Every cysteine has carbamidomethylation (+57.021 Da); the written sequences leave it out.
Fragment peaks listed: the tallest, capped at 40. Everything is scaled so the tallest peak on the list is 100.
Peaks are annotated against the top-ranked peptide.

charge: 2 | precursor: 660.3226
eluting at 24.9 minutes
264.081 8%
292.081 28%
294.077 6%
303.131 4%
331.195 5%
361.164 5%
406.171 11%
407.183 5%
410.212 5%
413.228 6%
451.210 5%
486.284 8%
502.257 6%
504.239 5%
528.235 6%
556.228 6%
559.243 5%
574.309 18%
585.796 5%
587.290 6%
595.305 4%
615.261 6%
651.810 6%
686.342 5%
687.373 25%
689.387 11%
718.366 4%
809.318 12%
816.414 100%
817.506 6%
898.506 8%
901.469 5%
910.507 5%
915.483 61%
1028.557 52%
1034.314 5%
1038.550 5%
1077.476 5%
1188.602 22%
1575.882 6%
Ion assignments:
331.195: y(3) +SPK
687.373: y(6) +IEN
816.414: y(7) +E
915.483: y(8) +V
1028.557: y(9) +L
1188.602: y(10) +C
292.081: b(2) +MC
504.239: b(4) +LV
585.796: y(10)-H2O²⁺
615.261: b(5)-H2O
264.081: a(2)
651.810: precursor-NH3²⁺
Interpretation: MCLVEIENSPK
Posterior probability: 99%
Alternative assignments: -
Modified residues: only the fixed ones; Monoisotopic mass: 1318.6261 Da; Bond coverage: 6 of 10; Protein match: NADH dehydrogenase subunit 11 (nad11, A0A222AK80); Position in protein: 47-57; Species: Phytophthora nicotianae; Measured neutral mass: 1318.631 Da

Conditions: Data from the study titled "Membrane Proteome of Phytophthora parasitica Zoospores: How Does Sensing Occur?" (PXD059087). organism=Phytophthora nicotianae. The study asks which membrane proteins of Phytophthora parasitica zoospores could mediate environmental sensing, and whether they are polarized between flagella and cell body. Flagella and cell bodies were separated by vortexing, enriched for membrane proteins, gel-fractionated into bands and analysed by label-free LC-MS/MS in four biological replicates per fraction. Conditions of this sample: material: zoospore flagella membrane fraction; time: zoospore stage; medium: V8 liquid medium, then 2% water agar for 7 days, zoospores released in water; extract: membrane-enriched (Mem-PER), SDS-PAGE gel band in-gel tryptic digest. Protein cleavage by trypsin. Data acquired on timsTOF Pro.